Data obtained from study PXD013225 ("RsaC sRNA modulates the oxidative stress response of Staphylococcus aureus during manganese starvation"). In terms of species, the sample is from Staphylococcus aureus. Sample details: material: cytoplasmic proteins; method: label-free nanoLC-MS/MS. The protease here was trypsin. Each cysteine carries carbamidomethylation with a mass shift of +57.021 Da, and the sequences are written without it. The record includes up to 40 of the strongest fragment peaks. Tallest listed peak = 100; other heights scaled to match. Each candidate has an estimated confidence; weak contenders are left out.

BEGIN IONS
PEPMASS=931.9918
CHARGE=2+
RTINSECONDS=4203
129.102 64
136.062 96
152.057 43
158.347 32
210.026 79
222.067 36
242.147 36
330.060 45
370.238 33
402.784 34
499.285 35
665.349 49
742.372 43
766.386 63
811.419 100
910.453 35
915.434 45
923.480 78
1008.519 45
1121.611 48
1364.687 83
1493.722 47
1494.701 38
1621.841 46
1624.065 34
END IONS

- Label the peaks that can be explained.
  665.349 -> y5, 766.386 -> y6, 1008.519 -> y8, 1121.611 -> y9, 1364.687 -> y11, 1493.722 -> y12, 1621.841 -> y13, 811.419 -> y13++, 242.147 -> b2, 370.238 -> b3, 499.285 -> b4, 742.372 -> b6, 923.480 -> precursor-NH3++

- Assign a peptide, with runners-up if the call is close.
  IQKENEINKTYQAQR 99%

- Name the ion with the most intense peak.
  mz=811.419; ion=y13++; description=the last 13 residues (KENEINKTYQAQR), charge 2+

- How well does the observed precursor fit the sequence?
  m/z calculated: 931.9896. Resulting error: +2.4 ppm.

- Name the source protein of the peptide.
  Protein GrpE (grpE, P63191), residues 91 to 105.